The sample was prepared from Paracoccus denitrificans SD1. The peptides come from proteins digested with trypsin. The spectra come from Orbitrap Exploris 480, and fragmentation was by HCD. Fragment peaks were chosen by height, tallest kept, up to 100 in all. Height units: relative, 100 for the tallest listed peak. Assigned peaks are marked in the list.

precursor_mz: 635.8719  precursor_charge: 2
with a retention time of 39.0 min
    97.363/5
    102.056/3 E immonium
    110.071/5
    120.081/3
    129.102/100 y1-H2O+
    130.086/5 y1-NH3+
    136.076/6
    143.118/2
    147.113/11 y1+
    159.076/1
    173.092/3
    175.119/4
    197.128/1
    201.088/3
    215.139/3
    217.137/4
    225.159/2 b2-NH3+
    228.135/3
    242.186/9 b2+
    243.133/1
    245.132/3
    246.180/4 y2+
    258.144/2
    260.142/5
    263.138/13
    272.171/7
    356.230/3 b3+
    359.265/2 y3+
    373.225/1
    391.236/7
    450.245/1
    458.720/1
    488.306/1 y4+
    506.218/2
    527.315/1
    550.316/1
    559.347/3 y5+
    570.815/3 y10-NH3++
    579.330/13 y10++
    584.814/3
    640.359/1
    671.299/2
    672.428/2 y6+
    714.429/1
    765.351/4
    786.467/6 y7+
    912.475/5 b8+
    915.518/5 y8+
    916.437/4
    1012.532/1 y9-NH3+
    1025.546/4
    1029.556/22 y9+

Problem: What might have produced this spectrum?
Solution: LKNENLAEIVK
Assignment confidence: near certain

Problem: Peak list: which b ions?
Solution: b2, b3 and b8.

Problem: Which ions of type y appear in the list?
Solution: y1, y2, y3, y4, y5, y6, y7, y8, y9 and y10.

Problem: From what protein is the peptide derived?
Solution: Outer membrane protein assembly factor BamA (bamA, A1B971), residues 114 to 124.

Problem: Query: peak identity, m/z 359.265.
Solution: The ion observed at m/z 359.265 is y3+. It represents the last 3 residues (IVK), charge 1+.